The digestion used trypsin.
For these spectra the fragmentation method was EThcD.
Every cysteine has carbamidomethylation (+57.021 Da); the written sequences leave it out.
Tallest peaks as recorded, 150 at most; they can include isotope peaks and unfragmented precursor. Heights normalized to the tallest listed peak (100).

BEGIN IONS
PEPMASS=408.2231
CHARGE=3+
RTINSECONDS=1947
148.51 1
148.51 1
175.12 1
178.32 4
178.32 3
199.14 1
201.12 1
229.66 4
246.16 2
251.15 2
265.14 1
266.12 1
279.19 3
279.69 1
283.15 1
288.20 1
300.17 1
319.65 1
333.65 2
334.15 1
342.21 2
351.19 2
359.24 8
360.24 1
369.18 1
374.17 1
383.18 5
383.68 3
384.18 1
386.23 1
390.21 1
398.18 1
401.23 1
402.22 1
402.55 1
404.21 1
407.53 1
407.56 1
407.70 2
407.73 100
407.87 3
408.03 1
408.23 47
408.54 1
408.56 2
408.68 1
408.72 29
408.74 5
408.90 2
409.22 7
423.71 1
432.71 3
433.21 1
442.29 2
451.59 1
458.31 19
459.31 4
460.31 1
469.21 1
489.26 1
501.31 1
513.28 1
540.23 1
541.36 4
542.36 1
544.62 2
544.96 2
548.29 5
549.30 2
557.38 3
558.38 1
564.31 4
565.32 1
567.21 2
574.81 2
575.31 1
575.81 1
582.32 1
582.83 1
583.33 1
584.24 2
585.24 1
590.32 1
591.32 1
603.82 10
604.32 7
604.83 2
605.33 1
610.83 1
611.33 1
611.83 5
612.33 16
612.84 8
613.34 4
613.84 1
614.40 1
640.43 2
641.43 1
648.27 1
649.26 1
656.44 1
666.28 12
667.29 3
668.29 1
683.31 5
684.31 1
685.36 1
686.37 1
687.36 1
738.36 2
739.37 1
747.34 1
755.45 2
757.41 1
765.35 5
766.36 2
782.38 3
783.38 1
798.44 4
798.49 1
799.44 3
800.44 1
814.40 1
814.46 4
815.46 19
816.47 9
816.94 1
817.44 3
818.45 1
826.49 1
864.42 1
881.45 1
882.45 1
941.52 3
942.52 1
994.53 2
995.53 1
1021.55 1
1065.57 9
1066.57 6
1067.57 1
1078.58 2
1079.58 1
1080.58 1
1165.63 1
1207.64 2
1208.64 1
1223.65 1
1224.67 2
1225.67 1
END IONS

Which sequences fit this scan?
1) QHDADVVVLAR (confident, 99%)

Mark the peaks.
175.12,y1
199.14,internal-VV
229.66,y4++
246.16,y2
266.12,b2
279.19,y5++
279.69,y5++ isotope
283.15,c2
333.65,b6++
334.15,b6++ isotope
342.21,y3-NH3
359.24,y3
360.24,y3 isotope
374.17,b7-H2O++
383.18,b7++
383.68,b7++ isotope
384.18,b7++ 2nd isotope
398.18,c3
402.22,precursor-H2O+++
402.55,precursor-H2O+++ isotope
423.71,b8-H2O++
432.71,b8++
433.21,b8++ isotope
442.29,z4
458.31,y4
459.31,y4 isotope
460.31,y4 2nd isotope
469.21,c4
489.26,b9++
541.36,z5
542.36,z5 isotope
557.38,y5
558.38,y5 isotope
567.21,b5
611.83,precursor++
640.43,z6
641.43,z6+H
648.27,b6-H2O
649.26,b6-NH3
656.44,y6
666.28,b6
667.29,b6 isotope
668.29,b6 2nd isotope
683.31,c6
684.31,c6 isotope
747.34,b7-H2O
755.45,z7
765.35,b7
766.36,b7 isotope
782.38,c7
783.38,c7 isotope
826.49,z8
864.42,b8
881.45,c8
882.45,c8 isotope
941.52,z9
942.52,z9+H
994.53,c9
995.53,c9 isotope
1065.57,c10
1066.57,c10 isotope
1067.57,c10 2nd isotope
1078.58,z10
1079.58,z10+H
1080.58,z10+H isotope

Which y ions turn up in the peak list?
y1, y2, y3, y4, y5 and y6.

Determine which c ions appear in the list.
c2, c3, c4, c6, c7, c8, c9 and c10.

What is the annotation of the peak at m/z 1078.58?
Ion z10 is the peak at m/z 1078.58: the last 10 residues (HDADVVVLAR), charge 1+.

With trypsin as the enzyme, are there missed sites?
It has none.